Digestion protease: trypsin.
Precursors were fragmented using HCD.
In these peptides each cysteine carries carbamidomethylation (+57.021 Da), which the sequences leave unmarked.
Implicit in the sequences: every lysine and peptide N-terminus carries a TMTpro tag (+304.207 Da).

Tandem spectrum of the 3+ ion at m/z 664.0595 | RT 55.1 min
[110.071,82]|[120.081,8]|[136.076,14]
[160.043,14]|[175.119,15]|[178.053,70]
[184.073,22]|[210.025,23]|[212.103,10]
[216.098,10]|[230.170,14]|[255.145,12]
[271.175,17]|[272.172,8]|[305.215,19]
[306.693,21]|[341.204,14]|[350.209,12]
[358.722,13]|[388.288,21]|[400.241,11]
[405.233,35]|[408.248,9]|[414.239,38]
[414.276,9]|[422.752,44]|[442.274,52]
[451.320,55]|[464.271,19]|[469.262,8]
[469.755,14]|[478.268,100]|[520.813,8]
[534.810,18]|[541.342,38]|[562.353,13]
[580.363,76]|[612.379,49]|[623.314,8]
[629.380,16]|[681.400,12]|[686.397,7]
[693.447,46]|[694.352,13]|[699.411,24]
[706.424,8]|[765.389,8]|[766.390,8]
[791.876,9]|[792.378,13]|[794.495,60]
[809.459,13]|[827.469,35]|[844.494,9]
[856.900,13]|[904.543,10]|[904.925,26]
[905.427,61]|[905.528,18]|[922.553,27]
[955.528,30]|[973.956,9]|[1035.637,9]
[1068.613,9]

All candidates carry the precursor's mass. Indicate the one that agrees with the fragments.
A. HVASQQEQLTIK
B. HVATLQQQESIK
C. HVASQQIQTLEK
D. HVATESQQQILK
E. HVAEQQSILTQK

Candidate C. For the b and y ions, the match counts are 13 for A, 6 for B, 19 for C, 6 for D and 6 for E.

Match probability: 0.99
Labelled peaks:
451.32	y1
580.36	y2
693.45	y3
794.50	y4
922.55	y5
1035.64	y6
442.27	b1
541.34	b2
271.18	b2^2
612.38	b3
306.69	b3^2
699.41	b4
350.21	b4^2
827.47	b5
414.24	b5^2
955.53	b6
478.27	b6^2
1068.61	b7
534.81	b7^2
562.35	y2-18
904.54	y5-18
905.53	y5-17
681.40	b4-18
341.20	b4-18^2
809.46	b5-18
405.23	b5-18^2
469.26	b6-18^2
469.76	b6-17^2
414.28	a1
216.10	internal SQ
110.07	immonium H
305.22	tag ion